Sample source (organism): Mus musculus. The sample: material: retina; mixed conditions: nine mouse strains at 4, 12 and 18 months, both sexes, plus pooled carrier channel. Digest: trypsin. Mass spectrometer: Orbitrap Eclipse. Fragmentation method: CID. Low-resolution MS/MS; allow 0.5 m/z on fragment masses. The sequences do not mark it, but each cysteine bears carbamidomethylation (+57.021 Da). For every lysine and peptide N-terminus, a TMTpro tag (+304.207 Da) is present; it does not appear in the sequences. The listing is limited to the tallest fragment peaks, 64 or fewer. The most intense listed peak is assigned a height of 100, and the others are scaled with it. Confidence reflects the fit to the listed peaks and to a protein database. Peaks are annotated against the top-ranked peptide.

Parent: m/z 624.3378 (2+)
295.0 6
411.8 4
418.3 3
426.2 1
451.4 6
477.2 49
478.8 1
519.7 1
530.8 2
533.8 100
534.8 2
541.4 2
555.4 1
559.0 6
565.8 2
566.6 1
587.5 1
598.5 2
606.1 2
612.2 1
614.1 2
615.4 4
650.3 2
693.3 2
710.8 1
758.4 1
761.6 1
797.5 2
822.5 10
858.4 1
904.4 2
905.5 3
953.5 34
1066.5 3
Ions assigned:
mz,ion
295.0,y2
418.3,b1
822.5,b4
953.5,b5
1066.5,b6
615.4,parent-H2O^2
First choice: IFQEMLY (confidence 99%)
Modified residues: only the fixed ones; Calculated mass: 1246.6592 Da; Mass error: +1.4 ppm; Matched intensity: 23%; Cleavages seen: 4 of 6; Protein: Spectrin beta chain, non-erythrocytic 1 (Sptbn1, Q62261); Residues: 533-539; Species: Mus musculus; Specificity: one end was not made by the enzyme